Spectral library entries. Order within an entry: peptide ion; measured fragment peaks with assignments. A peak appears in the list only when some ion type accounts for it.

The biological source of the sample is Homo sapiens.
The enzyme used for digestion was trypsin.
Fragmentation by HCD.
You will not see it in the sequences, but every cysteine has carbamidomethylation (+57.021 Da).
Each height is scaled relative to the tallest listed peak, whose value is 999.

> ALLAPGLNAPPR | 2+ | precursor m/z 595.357
155.0809, int 49 = internal PG
157.1331, int 220 = a2
169.0971, int 27 = internal AP
175.1190, int 44 = y1
185.1279, int 406 = b2
268.1654, int 21 = internal PGL
298.2115, int 392 = b3
341.2526, int 31 = a4
352.1955, int 32 = y3-NH3
369.2240, int 73 = y3
369.2528, int 24 = b4
411.2339, int 383 = y8++
440.2597, int 49 = y4
446.7533, int 53 = y9++
453.2455, int 28 = internal PGLNA
554.3024, int 69 = y5
667.3817, int 27 = y6
724.4073, int 80 = y7
804.4328, int 27 = y8-NH3
821.4603, int 999 = y8
892.4979, int 197 = y9
1005.5823, int 95 = y10
Confidence in the match: almost certain, 99%